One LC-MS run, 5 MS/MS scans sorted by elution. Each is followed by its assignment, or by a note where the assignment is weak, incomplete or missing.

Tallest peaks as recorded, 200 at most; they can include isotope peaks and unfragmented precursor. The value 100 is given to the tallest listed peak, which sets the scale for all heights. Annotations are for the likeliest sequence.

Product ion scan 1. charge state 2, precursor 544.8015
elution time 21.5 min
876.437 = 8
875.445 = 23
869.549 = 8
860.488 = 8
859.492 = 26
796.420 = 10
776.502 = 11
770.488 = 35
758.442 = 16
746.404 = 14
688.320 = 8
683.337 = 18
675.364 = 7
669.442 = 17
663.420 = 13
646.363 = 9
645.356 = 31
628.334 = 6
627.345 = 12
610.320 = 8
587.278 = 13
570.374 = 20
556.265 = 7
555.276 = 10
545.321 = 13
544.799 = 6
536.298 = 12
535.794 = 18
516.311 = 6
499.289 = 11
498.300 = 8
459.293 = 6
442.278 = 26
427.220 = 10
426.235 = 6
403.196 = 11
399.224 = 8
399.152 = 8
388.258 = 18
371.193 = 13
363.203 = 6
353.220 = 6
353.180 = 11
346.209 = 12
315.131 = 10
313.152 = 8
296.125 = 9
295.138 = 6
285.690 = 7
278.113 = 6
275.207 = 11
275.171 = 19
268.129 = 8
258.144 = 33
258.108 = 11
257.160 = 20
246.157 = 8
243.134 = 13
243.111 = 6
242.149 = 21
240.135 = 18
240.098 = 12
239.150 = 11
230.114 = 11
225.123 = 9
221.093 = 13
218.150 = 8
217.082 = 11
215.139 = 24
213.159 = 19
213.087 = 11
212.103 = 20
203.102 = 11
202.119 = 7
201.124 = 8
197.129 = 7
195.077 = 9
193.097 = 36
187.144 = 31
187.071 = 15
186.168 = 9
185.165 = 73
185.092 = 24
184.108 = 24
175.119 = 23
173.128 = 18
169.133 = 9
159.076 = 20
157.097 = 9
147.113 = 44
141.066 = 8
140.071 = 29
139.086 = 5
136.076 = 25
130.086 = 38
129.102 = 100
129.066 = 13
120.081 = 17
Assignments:
y1: 147.113
y2: 275.171
y3: 388.258
y4: 516.311
y5: 645.356
y6: 758.442
y7: 859.492
b2: 230.114
y1-H2O: 129.102
y1-NH3: 130.086
y2-H2O: 257.160
y2-NH3: 258.144
y4-H2O: 498.300
y4-NH3: 499.289
y5-H2O: 627.345
y5-NH3: 628.334
b2-H2O: 212.103
b2-NH3: 213.087
b3-H2O: 313.152
b4-H2O: 426.235
b4-NH3: 427.220
b5-H2O: 555.276
b5-NH3: 556.265
b6-H2O: 683.337
b7-H2O: 796.420
a2: 202.119
parent-H2O++: 535.794
parent++: 544.799
internal LEQ-H2O: 353.180
internal LEQ: 371.193
parent-H2O++ iso1: 536.298
y5 iso1: 646.363
y7 iso1: 860.488
Leading candidate: QTTLEQLQK
Chance of being right: 0.99

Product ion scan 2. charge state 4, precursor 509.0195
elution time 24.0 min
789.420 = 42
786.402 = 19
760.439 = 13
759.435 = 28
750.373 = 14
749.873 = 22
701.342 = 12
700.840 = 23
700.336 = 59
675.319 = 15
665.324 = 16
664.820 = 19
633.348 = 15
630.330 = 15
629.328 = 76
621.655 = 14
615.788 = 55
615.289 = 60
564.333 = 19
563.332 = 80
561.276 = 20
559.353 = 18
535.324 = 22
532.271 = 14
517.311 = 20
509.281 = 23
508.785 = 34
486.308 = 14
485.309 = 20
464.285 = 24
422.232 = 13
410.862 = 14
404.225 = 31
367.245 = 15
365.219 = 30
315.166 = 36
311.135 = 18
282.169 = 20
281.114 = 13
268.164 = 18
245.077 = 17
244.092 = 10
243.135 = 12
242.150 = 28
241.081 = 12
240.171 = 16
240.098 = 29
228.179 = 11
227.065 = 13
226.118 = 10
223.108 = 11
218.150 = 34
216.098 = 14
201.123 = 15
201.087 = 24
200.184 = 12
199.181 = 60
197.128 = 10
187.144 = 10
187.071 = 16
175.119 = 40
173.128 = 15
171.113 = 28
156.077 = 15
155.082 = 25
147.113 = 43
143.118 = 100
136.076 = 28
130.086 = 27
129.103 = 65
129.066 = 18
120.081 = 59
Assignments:
y1: 147.113
y2: 218.150
y3: 365.219
y4: 464.285
y5: 535.324
y17+++: 621.655
b2: 171.113
b3: 268.164
b13++: 700.336
b14++: 749.873
y1-H2O: 129.103
y1-NH3: 130.086
y2-NH3: 201.123
a2: 143.118
a3: 240.171
internal GGE: 244.092
internal PLR: 367.245
internal PLRHE: 633.348
imm. F: 120.081
b13++ iso1: 700.840
b13++ iso2: 701.342
b14++ iso1: 750.373
Leading candidate: AVPLRHETHGGEDVAVFAK
Chance of being right: 0.90

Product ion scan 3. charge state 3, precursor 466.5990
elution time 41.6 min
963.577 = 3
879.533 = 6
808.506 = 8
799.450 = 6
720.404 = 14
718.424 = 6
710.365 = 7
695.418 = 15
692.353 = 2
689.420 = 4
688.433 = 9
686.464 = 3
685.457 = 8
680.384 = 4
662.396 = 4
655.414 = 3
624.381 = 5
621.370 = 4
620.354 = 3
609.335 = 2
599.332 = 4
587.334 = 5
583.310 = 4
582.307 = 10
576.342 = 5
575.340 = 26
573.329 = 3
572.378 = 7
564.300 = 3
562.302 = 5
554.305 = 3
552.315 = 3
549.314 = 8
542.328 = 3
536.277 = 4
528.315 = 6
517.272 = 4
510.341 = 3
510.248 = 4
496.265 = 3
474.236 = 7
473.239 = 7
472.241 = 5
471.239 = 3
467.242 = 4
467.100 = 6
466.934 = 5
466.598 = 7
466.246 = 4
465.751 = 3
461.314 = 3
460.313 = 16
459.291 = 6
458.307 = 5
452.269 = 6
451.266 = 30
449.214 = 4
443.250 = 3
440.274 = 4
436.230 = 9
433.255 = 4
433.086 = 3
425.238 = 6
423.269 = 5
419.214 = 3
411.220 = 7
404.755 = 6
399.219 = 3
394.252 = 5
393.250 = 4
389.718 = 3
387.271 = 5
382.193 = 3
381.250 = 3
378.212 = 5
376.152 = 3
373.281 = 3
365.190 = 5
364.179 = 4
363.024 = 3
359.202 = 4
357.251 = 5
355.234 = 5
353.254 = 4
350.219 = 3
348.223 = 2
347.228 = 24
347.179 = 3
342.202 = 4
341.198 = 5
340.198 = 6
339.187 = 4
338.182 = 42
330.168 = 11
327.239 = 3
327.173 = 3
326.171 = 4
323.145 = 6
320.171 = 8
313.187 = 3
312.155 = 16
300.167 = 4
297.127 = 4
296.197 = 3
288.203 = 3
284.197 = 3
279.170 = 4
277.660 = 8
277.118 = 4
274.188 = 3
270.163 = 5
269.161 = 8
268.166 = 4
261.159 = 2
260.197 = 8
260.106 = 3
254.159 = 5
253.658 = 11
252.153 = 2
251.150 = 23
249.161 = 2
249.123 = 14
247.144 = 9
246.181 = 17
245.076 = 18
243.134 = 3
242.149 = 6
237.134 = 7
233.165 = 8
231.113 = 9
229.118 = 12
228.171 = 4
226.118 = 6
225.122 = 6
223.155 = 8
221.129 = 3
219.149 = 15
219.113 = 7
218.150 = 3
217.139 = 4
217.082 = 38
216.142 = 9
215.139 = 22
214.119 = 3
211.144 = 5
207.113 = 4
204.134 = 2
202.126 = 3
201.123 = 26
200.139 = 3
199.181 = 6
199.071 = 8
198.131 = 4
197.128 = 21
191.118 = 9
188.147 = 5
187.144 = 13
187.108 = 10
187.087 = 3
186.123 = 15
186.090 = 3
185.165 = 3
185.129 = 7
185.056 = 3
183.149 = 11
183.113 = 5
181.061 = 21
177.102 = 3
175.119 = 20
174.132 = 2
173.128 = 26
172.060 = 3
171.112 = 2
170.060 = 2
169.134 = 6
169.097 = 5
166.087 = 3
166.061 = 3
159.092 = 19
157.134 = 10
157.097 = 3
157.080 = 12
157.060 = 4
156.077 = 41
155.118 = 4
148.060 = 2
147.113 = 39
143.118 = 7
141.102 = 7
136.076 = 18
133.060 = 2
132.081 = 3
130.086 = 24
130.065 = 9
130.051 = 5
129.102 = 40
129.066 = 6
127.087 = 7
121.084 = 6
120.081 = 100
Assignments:
y1: 147.113
y2: 246.181
y3: 347.228
y4: 460.313
y5: 575.340
y10++: 599.332
b2: 201.123
b3: 338.182
b4: 451.266
b5: 582.307
b6: 710.365
y1-H2O: 129.102
y1-NH3: 130.086
y2-H2O: 228.171
y5-H2O++: 279.170
y7-NH3: 799.450
b2-H2O: 183.113
b3-H2O: 320.171
b4-H2O: 433.255
b5-H2O: 564.300
b6-H2O: 692.353
a2: 173.128
a4: 423.269
parent+++: 466.598
internal DIT-H2O: 312.155
internal DIT: 330.168
internal LDI: 342.202
internal VHL: 350.219
internal HLM: 382.193
internal LDIT: 443.250
internal HLMQ: 510.248
a2 iso1: 174.132
b2 iso1: 202.126
b3 iso1: 339.187
b4 iso1: 452.269
y4 iso1: 461.314
parent+++ iso1: 466.934
y5 iso1: 576.342
b5 iso1: 583.310
Leading candidate: TVHLMQLDITVK
Chance of being right: 0.99

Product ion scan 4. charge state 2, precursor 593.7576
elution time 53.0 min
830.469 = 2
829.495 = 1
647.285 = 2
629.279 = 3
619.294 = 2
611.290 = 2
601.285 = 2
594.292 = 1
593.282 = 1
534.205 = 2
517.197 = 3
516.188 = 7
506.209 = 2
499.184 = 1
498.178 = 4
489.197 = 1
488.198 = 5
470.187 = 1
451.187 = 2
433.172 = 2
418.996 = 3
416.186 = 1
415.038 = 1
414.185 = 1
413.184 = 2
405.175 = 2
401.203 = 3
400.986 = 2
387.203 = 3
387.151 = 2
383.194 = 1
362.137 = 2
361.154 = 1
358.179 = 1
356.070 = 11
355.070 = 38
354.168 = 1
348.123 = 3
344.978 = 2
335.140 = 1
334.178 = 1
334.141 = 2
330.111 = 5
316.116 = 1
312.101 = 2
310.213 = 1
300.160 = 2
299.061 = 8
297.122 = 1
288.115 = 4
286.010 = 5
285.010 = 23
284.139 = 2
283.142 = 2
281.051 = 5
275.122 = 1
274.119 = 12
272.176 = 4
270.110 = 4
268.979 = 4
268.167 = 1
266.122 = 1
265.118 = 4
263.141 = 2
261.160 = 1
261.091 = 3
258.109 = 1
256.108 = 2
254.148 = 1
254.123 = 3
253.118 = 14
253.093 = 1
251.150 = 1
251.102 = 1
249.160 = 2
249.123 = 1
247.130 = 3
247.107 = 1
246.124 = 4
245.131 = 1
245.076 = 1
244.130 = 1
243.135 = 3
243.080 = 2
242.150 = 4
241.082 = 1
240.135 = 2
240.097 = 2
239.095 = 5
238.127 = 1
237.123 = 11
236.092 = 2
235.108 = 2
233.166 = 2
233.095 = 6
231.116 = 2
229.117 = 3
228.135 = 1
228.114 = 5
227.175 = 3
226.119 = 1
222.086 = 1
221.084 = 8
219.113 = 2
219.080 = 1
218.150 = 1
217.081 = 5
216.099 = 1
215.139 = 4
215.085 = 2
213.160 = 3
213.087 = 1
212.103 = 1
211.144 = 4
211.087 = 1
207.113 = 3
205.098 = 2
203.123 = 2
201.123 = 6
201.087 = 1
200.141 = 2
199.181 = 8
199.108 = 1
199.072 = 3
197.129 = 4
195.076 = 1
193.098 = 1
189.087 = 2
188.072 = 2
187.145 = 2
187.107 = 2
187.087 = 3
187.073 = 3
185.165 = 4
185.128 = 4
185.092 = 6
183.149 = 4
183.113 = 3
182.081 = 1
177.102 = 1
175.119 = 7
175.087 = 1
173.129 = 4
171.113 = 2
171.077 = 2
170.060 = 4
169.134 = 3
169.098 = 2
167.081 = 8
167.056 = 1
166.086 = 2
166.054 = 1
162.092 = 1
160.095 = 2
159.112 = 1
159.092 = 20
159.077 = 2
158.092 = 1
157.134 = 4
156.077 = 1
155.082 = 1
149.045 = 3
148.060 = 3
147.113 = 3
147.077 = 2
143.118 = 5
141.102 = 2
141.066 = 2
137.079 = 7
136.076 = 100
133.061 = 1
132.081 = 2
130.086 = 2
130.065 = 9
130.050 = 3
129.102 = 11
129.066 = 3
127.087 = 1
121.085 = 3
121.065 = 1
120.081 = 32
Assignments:
y2: 253.118
y3: 354.168
b2: 261.091
b3: 348.123
b4: 534.205
b5: 647.285
y2-H2O: 235.108
y4-H2O: 451.187
b2-H2O: 243.080
b3-H2O: 330.111
b4-H2O: 516.188
b5-H2O: 629.279
a2: 233.095
a4: 506.209
a5: 619.294
internal SWI: 387.203
internal IADT: 401.203
imm. Y: 136.076
imm. W: 159.092
imm. Y iso1: 137.079
imm. W iso1: 160.095
y2 iso1: 254.123
Leading candidate: EMSWIADTYA
Chance of being right: 0.50
Close rivals: something unlisted, probability 0.50

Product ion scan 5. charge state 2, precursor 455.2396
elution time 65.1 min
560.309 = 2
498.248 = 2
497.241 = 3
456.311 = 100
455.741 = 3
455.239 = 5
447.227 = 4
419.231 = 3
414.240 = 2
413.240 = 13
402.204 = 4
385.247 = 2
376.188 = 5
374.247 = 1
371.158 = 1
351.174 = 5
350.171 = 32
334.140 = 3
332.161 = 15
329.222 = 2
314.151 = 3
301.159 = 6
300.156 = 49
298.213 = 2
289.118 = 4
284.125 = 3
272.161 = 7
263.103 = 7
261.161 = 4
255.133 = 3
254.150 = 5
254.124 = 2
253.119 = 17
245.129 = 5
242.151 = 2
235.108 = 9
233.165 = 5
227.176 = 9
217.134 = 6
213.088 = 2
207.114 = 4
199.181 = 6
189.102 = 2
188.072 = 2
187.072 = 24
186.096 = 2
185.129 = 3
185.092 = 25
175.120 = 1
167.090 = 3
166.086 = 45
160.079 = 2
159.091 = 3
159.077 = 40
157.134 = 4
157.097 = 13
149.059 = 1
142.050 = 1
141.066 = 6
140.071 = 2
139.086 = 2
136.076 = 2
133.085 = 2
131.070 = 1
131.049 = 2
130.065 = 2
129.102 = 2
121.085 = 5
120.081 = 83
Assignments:
y1: 166.086
y2: 253.119
y3: 350.171
y4: 497.241
b2: 187.072
b3: 300.156
b4: 413.240
b5: 560.309
y2-H2O: 235.108
y3-H2O: 332.161
a2: 159.077
a3: 272.161
a4: 385.247
parent++: 455.239
internal PS-CO: 157.097
internal AI-CO: 157.134
internal PS: 185.092
internal AI: 185.129
internal IL-CO: 199.181
internal FP-CO: 217.134
internal IL: 227.176
internal LF-CO: 233.165
internal FP: 245.129
internal LF: 261.161
internal AIL: 298.213
internal ILF: 374.247
imm. F: 120.081
imm. F iso1: 121.085
a2 iso1: 160.079
y1 iso1: 167.090
internal PS iso1: 186.096
y2 iso1: 254.124
b3 iso1: 301.159
y3 iso1: 351.174
b4 iso1: 414.240
parent++ iso1: 455.741
y4 iso1: 498.248
Leading candidate: DAILFPSF
Chance of being right: 0.50
Close rivals: DALLFPSF, probability 0.50

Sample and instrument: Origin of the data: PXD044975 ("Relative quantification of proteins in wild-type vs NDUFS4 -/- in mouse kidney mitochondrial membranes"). Biological source: Mus musculus. Experimental condition: material: kidney mitochondrial membranes; genotype: wild type; health: healthy; time: age 4-5 weeks. Protein cleavage by trypsin. Measured on Q Exactive HF (HCD).